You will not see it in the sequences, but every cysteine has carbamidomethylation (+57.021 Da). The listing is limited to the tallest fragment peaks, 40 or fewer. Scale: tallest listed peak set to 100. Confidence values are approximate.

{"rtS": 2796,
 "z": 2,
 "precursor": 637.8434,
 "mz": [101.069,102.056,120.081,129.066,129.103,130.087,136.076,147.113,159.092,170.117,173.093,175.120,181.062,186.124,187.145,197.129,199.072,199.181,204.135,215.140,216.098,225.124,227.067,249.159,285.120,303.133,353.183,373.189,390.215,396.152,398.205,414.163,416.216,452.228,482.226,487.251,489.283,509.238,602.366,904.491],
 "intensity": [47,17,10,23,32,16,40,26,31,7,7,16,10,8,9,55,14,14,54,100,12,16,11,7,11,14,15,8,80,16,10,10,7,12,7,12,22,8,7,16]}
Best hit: EIQSNTLVWGK
Assignment confidence: 99%
Mods: none; Formula: C57H91N15O18; Calculated mass: 1273.6667 Da; Bond coverage: 6 of 10; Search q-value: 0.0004
What each peak is: 102.056 a1; 129.103 y1-H2O; 130.087 y1-NH3; 147.113 y1; 159.092 imm W; 186.124 y2-H2O; 204.135 y2; 215.140 a2; 216.098 internal QS; 225.124 b2-H2O; 285.120 internal SNT-H2O; 303.133 internal SNT; 353.183 b3-H2O; 373.189 y3-NH3; 390.215 y3; 416.216 internal SNTL; 489.283 y4; 602.366 y5; 904.491 y8

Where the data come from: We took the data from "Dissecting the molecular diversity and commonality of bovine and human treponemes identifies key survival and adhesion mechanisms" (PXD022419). Experimental condition: organism: Treponema sp. T19; material: cell pellet. Digest: trypsin. Spectrometer: Q Exactive.